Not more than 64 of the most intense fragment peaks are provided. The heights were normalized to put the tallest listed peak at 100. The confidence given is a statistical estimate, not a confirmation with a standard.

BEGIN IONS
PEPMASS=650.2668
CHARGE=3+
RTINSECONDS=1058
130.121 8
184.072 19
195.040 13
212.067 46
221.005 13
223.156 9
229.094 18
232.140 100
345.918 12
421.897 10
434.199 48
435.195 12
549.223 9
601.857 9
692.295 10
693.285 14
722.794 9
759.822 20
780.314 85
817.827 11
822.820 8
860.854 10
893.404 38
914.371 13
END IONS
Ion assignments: b2-NH3 = 212.07, b2 = 229.09, y2 = 232.14, y4 = 434.20, y5 = 549.22, y7 = 693.29, y14-NH3++ = 722.79, y15++ = 759.82, y8 = 780.31, y17++ = 860.85, y9 = 893.40
Peptide: NNSDGSTENHLSGSN[+0.9840]SDGR
ID confidence: fairly high
Formula: C72H113N27O37; Precursor mass error: -0.3 ppm; Intensity explained: 73%; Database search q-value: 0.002; Protein: Uncharacterized protein (PF3D7_0702500, Q8IC42); Position in protein: 140-158; Species: Plasmodium falciparum; Observed mass: 1947.779 Da; Order not shown by the fragments: S3-D4, G5-H10, G13-S14, S16-D17, G18-R19

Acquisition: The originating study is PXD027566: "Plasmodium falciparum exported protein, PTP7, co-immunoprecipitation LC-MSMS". The biological material was derived from Plasmodium falciparum 3D7. Recorded for this sample: material: infected red blood cells, mid-trophozoite stage; genotype: PTP7-GFP endogenous tag; treatment: GFP-Trap pull-down of PTP7-GFP; time: mid-trophozoite stage; medium: RPMI 1640 with human serum and AlbuMAX II, human red blood cells; extract: co-immunoprecipitation eluate (GFP-Trap). Cleavage enzyme: trypsin. What were the spectra measured on? Q Exactive HF.